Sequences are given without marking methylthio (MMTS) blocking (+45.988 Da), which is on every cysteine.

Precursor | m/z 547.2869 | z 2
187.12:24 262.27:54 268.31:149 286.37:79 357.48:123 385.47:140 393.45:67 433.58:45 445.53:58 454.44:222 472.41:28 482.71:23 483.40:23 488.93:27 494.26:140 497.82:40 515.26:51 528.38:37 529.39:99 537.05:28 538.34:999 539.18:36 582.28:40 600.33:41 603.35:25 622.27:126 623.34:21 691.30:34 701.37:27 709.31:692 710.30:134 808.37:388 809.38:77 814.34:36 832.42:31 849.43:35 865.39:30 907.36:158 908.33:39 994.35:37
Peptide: VSVVSQTMSR (confidence 0.99)
Modifications: none
Chemical formula: C44H80N14O16S
Calculated mass: 1092.5597 Da
Cleavages seen: 8 of 9
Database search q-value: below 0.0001
From protein: Pur-alpha (BEMITA_LOCUS5945, A0A9P0F0L1)
Position in protein: 141-150
Protein's organism: Bemisia tabaci
Neutral mass: 1092.559 Da
Residues whose order the peaks leave open: S9-R10
Ions assigned:
187.12 24 b2+
262.27 54 y2+
268.31 149 b3-H2O+
286.37 79 b3+
357.48 123 a4+
385.47 140 b4+
393.45 67 none
433.58 45 none
445.53 58 none
454.44 222 y8++ or b5-H2O+
472.41 28 b5+
482.71 23 none
483.40 23 none
488.93 27 none
494.26 140 y4+
497.82 40 y9++
515.26 51 none
528.38 37 none
529.39 99 none
537.05 28 none
538.34 999 prec-H2O++
539.18 36 none
582.28 40 b6-H2O+
600.33 41 b6+
603.35 25 none
622.27 126 y5+
623.34 21 y5+ iso1
691.30 34 y6-H2O+
701.37 27 b7+
709.31 692 y6+
710.30 134 y6+ iso1
808.37 388 y7+
809.38 77 y7+ iso1
814.34 36 b8-H2O+
832.42 31 b8+
849.43 35 none
865.39 30 none
907.36 158 y8+
908.33 39 y8+ iso1
994.35 37 y9+

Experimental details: The sample originates from Bemisia tabaci. The sample: material: whole adult insects; medium: cotton seedlings. Proteins were digested with trypsin. The measurements were made on LTQ Orbitrap Velos. Fragment m/z values are accurate only to about 0.5.